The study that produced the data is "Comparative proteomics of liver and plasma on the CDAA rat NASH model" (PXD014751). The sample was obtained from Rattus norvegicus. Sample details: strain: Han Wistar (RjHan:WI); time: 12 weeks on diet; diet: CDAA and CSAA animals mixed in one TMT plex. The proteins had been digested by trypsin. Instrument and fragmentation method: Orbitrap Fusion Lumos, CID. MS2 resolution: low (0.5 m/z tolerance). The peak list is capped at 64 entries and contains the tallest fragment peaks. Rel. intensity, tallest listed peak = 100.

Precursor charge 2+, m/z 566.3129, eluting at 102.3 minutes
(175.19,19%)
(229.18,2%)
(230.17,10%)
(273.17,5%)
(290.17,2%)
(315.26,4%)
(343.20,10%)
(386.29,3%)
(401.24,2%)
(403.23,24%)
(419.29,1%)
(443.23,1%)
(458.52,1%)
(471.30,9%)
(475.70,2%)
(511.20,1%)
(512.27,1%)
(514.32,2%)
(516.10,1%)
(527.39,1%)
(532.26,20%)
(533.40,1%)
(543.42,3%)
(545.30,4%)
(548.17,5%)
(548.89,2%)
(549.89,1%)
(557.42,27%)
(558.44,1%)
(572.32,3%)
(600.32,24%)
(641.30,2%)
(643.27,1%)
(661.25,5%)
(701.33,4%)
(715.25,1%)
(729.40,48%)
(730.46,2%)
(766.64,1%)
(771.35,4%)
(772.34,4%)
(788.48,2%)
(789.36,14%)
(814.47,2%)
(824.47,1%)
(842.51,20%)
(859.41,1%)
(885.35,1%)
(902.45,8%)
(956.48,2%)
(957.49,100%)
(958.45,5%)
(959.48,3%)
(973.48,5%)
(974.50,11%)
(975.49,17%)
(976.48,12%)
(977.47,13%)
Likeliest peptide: [+229.1629]-LQEEIDR - near certain
Calculated mass: 1130.6134 Da
Mass error: -1.9 ppm
Bond coverage: 6 of 6
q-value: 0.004
Order not fixed by the main ion series: none
Identified fragments: 175.19 (y1), 273.17 (y2-NH3), 290.17 (y2), 315.26 (a1), 343.20 (b1), 403.23 (y3), 471.30 (b2), 532.26 (y4), 533.40 (y4 iso1), 557.42 (prec-H2O 2+), 572.32 (a3), 600.32 (b3), 661.25 (y5), 701.33 (a4), 729.40 (b4), 730.46 (b4 iso1), 771.35 (y6-H2O), 772.34 (y6-NH3), 789.36 (y6), 842.51 (b5), 957.49 (b6), 958.45 (b6 iso1)